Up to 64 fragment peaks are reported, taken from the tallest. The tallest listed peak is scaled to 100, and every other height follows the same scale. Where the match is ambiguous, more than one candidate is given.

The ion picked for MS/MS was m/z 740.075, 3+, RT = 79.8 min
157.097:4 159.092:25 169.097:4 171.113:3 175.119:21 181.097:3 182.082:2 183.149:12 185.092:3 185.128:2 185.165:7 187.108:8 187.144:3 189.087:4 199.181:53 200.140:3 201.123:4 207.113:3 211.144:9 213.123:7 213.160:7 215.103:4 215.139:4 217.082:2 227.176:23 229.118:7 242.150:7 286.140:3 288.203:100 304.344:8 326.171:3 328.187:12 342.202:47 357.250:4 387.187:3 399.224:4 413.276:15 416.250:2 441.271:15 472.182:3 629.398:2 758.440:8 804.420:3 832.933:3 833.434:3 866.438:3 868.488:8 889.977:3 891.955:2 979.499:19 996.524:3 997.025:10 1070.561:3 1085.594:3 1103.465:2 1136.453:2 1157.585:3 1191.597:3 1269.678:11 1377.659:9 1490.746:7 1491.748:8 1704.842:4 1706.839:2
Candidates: {"IIN(deam)VIGEPIDERGPIPTDLR": "strong"}
Modified residues: deamidation on N3; Formula: C98H164N26O32; Bond coverage: 8 of 19; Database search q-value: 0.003
Peak annotations:
157.097 4 n/a
159.092 25 n/a
169.097 4 n/a
171.113 3 internal IG
175.119 21 y1+
181.097 3 n/a
182.082 2 n/a
183.149 12 internal PI-CO
185.092 3 n/a
185.128 2 n/a
185.165 7 internal VI-CO
187.108 8 internal N(deam)V-CO
187.144 3 n/a
189.087 4 internal TD-CO
199.181 53 a2+
200.140 3 n/a
201.123 4 internal IN(deam)-CO
207.113 3 n/a
211.144 9 internal PI
213.123 7 n/a
213.160 7 internal VI
215.103 4 internal N(deam)V
215.139 4 n/a
217.082 2 internal TD
227.176 23 b2+
229.118 7 internal IN(deam)
242.150 7 n/a
286.140 3 n/a
288.203 100 y2+
304.344 8 n/a
326.171 3 internal PID
328.187 12 internal IN(deam)V
342.202 47 b3+
357.250 4 n/a
387.187 3 n/a
399.224 4 internal VIGE
413.276 15 a4+
416.250 2 n/a
441.271 15 b4+
472.182 3 n/a
629.398 2 n/a
758.440 8 n/a
804.420 3 y14++
832.933 3 y15++
833.434 3 y15++ isotope
866.438 3 n/a
868.488 8 y8+
889.977 3 n/a
891.955 2 n/a
979.499 19 n/a
996.524 3 y18++
997.025 10 n/a
1070.561 3 n/a
1085.594 3 n/a
1103.465 2 n/a
1136.453 2 n/a
1157.585 3 n/a
1191.597 3 n/a
1269.678 11 n/a
1377.659 9 n/a
1490.746 7 n/a
1491.748 8 n/a
1704.842 4 n/a
1706.839 2 n/a

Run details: Cleaved with trypsin. Measurements were performed with Q Exactive as the instrument.